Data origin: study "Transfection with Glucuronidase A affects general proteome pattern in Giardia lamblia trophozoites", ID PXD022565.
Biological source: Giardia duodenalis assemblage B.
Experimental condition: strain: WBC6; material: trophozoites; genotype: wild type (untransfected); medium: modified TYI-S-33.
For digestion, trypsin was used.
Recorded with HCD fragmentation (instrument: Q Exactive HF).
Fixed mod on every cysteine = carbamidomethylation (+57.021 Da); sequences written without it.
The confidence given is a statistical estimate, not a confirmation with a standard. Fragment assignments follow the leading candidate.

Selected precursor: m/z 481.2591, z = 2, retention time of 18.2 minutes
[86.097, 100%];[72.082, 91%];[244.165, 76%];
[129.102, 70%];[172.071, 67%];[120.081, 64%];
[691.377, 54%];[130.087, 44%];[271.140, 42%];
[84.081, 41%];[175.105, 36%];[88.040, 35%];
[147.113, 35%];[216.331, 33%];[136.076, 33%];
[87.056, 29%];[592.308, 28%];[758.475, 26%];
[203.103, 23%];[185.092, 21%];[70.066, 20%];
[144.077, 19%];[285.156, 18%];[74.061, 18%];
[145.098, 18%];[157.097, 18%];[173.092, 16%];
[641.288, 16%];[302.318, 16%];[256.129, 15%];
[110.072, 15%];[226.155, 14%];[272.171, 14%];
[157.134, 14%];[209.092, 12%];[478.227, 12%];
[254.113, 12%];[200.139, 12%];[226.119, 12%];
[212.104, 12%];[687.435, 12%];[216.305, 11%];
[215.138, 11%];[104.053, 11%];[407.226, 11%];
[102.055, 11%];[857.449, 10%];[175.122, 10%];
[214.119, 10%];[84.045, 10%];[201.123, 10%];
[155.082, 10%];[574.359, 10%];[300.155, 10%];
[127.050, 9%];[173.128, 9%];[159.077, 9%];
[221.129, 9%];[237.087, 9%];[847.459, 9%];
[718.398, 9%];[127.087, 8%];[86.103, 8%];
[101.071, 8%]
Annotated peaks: 147.113: y1 +K | 244.165: y2 +P | 407.226: y3 +Y | 592.308: y5 +NA | 691.377: y6 +V | 847.459: y8 +GV | 172.071: b2 +NG | 271.140: b3 +V | 129.102: y1-18 | 130.087: y1-17 | 226.155: y2-18 | 254.113: b3-17 | 87.056: a1 | 144.077: a2 | 285.156: int(VNA) | 70.066: imm. P | 72.082: imm. V | 84.081: imm. K-17 | 136.076: imm. Y
Match: NGVVNAYPK
Assignment confidence: 99%
Modifications: none; Precursor mass error: +0.8 ppm; Order not fixed by the main ion series: N5-A6